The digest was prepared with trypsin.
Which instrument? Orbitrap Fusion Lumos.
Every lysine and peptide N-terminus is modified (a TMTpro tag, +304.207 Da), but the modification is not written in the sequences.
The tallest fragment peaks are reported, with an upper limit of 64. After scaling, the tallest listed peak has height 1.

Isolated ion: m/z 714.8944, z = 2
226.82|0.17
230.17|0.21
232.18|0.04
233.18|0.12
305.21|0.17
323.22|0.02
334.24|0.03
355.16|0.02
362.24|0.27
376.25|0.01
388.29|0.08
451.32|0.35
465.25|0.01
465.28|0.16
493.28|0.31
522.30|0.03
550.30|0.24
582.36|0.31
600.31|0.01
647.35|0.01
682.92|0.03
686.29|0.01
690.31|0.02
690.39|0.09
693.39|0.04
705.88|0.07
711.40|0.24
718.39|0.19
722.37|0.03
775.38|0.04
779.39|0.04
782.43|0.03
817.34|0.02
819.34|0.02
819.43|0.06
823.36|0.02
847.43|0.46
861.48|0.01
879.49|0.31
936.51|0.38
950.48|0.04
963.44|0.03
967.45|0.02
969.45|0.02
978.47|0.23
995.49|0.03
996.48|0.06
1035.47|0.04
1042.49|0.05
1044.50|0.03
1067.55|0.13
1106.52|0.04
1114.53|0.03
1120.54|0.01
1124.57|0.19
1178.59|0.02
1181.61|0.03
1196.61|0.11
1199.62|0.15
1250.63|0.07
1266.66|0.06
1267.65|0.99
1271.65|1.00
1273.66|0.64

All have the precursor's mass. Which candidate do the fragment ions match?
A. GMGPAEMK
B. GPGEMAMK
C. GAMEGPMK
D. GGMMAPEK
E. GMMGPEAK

GMGPAEMK (A).

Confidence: almost certain, 99%
Marked peaks: y1 (451.32); y2 (582.36); y3 (711.40); y4 (782.43); y5 (879.49); y6 (936.51); y7 (1067.55); b1 (362.24); b2 (493.28); b3 (550.30); b4 (647.35); b5 (718.39); b6 (847.43); b7 (978.47); y3-H2O (693.39); y5-H2O (861.48); a1 (334.24); a2 (465.28); a3 (522.30); a5 (690.39); a6 (819.43); a7 (950.48); precursor-H2O^2+ (705.88); int(GPAE) (355.16); intact tag (305.21)